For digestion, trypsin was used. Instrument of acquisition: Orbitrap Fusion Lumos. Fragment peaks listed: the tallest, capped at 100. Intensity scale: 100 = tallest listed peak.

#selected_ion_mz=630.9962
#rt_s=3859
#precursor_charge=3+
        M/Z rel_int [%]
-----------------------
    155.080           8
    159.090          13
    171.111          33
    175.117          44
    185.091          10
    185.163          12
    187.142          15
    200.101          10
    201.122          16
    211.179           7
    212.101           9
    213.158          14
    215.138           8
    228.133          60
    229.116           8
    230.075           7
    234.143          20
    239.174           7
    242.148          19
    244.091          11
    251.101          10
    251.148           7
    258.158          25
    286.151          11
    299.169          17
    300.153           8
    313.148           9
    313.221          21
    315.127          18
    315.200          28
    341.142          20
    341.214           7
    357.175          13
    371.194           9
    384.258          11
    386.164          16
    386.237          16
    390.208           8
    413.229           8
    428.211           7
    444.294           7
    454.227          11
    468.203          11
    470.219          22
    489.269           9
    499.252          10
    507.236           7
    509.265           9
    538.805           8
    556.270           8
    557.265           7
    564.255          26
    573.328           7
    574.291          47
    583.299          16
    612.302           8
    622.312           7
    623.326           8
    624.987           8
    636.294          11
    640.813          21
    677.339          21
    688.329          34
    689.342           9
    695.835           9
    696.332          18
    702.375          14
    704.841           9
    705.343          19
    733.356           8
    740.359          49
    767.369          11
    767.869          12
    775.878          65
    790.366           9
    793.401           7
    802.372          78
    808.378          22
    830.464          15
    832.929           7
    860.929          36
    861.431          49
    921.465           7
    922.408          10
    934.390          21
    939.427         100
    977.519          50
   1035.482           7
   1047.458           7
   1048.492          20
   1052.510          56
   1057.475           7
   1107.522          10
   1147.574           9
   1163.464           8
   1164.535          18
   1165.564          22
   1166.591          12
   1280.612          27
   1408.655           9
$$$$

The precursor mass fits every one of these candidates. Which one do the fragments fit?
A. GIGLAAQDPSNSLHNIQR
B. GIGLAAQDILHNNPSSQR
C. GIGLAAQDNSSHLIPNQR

Option B. Matches among the b and y ions: 11 for A, 18 for B and 11 for C.

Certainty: confident, 99%
Matched peaks: [(171.111, "b2"), (175.117, "y1"), (185.091, "internal PS"), (200.101, "internal AQ"), (201.122, "internal DI-CO"), (212.101, "internal NP"), (228.133, "b3"), (229.116, "internal DI"), (242.148, "internal GLA"), (244.091, "internal QD"), (251.148, "internal LH"), (286.151, "y2-NH3"), (313.221, "a4"), (315.127, "internal AQD"), (341.214, "b4"), (357.175, "internal QDI"), (386.164, "internal AAQD"), (390.208, "y3"), (428.211, "internal AQDI"), (470.219, "y8++"), (557.265, "y5-NH3"), (574.291, "y5"), (583.299, "y10++"), (624.987, "precursor-H2O+++"), (640.813, "y11++"), (688.329, "y6"), (695.835, "y12-H2O++"), (696.332, "y12-NH3++"), (704.841, "y12++"), (740.359, "y13++"), (767.369, "y14-NH3++"), (767.869, "y14-NH3++ isotope"), (775.878, "y14++"), (802.372, "y7"), (860.929, "y16++"), (861.431, "y16++ isotope"), (922.408, "y8-NH3"), (939.427, "y8"), (1035.482, "y9-NH3"), (1052.510, "y9"), (1147.574, "y10-H2O"), (1280.612, "y11")]